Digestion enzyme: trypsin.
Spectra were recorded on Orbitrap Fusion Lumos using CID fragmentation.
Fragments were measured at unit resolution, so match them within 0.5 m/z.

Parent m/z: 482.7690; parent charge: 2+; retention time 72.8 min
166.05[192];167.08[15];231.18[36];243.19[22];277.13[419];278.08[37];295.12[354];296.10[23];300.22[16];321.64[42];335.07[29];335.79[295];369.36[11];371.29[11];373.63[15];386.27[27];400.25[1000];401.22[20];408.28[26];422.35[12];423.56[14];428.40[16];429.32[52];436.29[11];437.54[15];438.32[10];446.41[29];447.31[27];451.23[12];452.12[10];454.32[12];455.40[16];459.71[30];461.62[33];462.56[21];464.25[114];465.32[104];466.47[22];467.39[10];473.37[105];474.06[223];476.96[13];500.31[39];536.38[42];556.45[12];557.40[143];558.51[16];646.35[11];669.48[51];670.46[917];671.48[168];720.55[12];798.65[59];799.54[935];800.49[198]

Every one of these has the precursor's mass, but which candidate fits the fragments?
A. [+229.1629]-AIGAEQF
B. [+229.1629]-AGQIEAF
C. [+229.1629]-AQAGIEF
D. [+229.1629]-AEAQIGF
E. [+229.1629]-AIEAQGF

The peptide is [+229.1629]-AQAGIEF (C). How many b and y ions does each candidate match? 4 for A, 2 for B, 10 for C, 4 for D and 3 for E.

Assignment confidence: 0.99
Ions assigned:
166.05 → y1+
277.13 → y2-H2O+
295.12 → y2+
408.28 → y3+
429.32 → b2+
465.32 → y4+
466.47 → y4+ 13C
474.06 → p-H2O++
500.31 → b3+
536.38 → y5+
557.40 → b4+
558.51 → b4+ 13C
670.46 → b5+
671.48 → b5+ 13C
799.54 → b6+
800.49 → b6+ 13C